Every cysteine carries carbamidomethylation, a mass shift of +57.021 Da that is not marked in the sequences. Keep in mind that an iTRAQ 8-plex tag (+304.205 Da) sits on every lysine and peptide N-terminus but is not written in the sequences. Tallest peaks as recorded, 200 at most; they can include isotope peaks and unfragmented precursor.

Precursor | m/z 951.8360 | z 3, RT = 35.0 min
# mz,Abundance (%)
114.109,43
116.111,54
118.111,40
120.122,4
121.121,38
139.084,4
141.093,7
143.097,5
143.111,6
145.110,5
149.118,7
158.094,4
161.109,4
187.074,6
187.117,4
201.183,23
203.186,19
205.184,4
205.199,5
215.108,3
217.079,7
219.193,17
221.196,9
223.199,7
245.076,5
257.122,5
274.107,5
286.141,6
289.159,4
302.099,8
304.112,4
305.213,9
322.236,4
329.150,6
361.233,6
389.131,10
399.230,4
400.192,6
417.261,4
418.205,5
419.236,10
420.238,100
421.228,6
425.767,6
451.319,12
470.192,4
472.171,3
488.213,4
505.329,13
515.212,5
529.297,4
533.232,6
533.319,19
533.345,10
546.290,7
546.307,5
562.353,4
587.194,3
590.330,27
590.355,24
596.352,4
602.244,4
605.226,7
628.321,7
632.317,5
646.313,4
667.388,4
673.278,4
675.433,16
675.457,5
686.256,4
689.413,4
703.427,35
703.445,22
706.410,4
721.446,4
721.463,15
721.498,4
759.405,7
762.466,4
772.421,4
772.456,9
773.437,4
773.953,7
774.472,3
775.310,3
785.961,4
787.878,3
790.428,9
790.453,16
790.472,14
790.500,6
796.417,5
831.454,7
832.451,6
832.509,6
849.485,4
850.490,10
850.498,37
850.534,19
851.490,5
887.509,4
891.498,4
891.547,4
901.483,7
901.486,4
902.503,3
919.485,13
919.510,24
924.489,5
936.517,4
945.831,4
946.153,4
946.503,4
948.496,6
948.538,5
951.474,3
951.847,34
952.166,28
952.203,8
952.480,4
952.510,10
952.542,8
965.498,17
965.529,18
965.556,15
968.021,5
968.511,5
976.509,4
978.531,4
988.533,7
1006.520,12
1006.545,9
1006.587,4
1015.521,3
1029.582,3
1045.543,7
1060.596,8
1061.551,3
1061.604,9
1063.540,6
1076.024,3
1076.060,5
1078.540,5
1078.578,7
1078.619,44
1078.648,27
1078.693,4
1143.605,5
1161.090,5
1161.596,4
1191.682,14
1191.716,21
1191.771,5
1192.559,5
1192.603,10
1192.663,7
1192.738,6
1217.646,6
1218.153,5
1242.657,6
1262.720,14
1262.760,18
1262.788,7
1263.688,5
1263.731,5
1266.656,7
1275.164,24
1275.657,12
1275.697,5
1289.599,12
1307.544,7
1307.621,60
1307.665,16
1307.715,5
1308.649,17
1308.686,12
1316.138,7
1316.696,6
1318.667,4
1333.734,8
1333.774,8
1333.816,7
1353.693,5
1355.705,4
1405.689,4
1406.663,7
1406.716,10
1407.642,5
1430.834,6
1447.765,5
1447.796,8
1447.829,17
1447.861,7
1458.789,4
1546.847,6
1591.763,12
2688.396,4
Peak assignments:
| m/z | ion |
|---|---|
| 451.319 | y1 +K |
| 721.463 | y4 +GGR |
| 361.233 | y4²⁺ |
| 850.498 | y5 +E |
| 965.529 | y6 +D |
| 1078.619 | y7 +L |
| 1191.716 | y8 +I |
| 596.352 | y8²⁺ |
| 1262.720 | y9 +A |
| 1333.774 | y10 +A |
| 667.388 | y10²⁺ |
| 1447.829 | y11 +N |
| 773.953 | y12²⁺ +V |
| 831.454 | y13²⁺ +D |
| 924.489 | y15²⁺ +GE |
| 968.021 | y16²⁺ +S |
| 1076.060 | y18²⁺ +SE |
| 1161.090 | y20²⁺ +GL |
| 1217.646 | y21²⁺ +L |
| 420.238 | b1 +D |
| 533.319 | b2 +L |
| 590.355 | b3 +G |
| 703.427 | b4 +L |
| 790.453 | b5 +S |
| 919.510 | b6 +E |
| 1006.545 | b7 +S |
| 1063.540 | b8 +G |
| 1192.603 | b9 +E |
| 1307.621 | b10 +D |
| 1406.716 | b11 +V |
| 1591.763 | b13 +NA |
| 832.509 | y5-H2O |
| 948.496 | y6-NH3 |
| 1060.596 | y7-H2O |
| 1061.604 | y7-NH3 |
| 772.456 | b5-H2O |
| 901.483 | b6-H2O |
| 988.533 | b7-H2O |
| 1045.543 | b8-H2O |
| 1289.599 | b10-H2O |
| 505.329 | a2 |
| 562.353 | a3 |
| 675.433 | a4 |
| 762.466 | a5 |
| 945.831 | p-H2O³⁺ |
| 946.153 | p-NH3³⁺ |
| 245.076 | internal-ED |
| 257.122 | internal-NAA |
| 302.099 | internal-GED |
| 304.112 | internal-SES |
| 389.131 | internal-SGED |
| 400.192 | internal-EGGR |
| 305.213 | whole tag |
| 114.109 | reporter |
| 116.111 | reporter |
| 118.111 | reporter |
| 120.122 | reporter |
| 121.121 | reporter |
| 1161.596 | y20²⁺ 13C |
| 1218.153 | y21²⁺ 13C |
Sequence: DLGLSESGEDVNAAILDEGGRK
Est. probability: 99%
Mods: only the fixed ones
Molecular formula: C106[13C]14H201N33[15N]2O44
Calculated mass: 2852.4977 Da
Bond coverage: 19 of 21
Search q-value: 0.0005
Protein's organism: Felis catus
Neutral mass: 2852.486 Da
Order not fixed by the main ion series: G19-R21

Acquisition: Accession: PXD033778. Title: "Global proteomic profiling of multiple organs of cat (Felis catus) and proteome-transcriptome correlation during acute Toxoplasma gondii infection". The sample was prepared from Felis catus. Sample details: time: 7 days post-infection. Digest: trypsin. The spectra were recorded on TripleTOF 5600.